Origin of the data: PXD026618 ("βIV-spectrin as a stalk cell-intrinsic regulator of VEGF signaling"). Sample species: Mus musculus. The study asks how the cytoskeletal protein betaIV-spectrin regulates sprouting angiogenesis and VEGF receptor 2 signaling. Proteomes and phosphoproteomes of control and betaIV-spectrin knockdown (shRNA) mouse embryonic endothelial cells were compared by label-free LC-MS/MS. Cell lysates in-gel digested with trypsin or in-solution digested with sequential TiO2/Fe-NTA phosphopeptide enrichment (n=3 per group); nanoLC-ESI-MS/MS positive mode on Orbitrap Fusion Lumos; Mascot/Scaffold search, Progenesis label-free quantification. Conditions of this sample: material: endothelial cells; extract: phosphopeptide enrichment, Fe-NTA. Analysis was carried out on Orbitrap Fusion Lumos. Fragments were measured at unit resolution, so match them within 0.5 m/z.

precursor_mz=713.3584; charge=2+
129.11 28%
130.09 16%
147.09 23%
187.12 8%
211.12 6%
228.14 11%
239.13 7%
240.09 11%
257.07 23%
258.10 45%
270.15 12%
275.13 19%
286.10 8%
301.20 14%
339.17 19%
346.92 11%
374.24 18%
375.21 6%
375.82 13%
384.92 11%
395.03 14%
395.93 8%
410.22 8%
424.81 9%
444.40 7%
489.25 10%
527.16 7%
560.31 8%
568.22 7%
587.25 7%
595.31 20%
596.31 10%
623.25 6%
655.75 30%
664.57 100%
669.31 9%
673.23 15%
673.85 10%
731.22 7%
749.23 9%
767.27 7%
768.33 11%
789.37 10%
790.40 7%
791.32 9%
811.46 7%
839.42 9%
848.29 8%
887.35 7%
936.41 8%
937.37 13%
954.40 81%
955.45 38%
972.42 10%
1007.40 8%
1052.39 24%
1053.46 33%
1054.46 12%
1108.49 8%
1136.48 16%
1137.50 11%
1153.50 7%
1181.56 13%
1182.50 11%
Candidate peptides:
1. RLS[+79.9663]AGTTVADVQK (prob. 0.80)
2. RLSAGT[+79.9663]TVADVQK (prob. 0.10)
The fragments leave the site open.
From protein: Pleckstrin homology-like domain family B member 2 (Phldb2, Q8K1N2); Position in protein: 463-475; Neutral mass: 1424.702 Da
Peak labels (top candidate): 147.09 is y1+ | 275.13 is y2+ | 374.24 is y3+ | 489.25 is y4+ | 560.31 is y5+ | 270.15 is b2+ | 767.27 is b7+ | 937.37 is b9+ | 1052.39 is b10+ | 257.07 is y2-H2O+ | 258.10 is y2-NH3+ | 972.42 is y10-NH3+ | 339.17 is b3-H3PO4+ | 410.22 is b4-H3PO4+ | 568.22 is b6-H3PO4+ | 669.31 is b7-H3PO4+ | 749.23 is b7-H2O+ | 768.33 is b8-H3PO4+ | 848.29 is b8-H2O+ | 384.92 is b8-H3PO4++ | 839.42 is b9-H3PO4+ | 954.40 is b10-H3PO4+ | 1053.46 is b11-H3PO4+ | 1181.56 is b12-H3PO4+ | 129.11 is a1+ or y1-H2O+ | 664.57 is precursor-H3PO4++ | 375.21 is y3+ isotope | 955.45 is b10-H3PO4+ isotope | 1054.46 is b11-H3PO4+ isotope | 1182.50 is b12-H3PO4+ isotope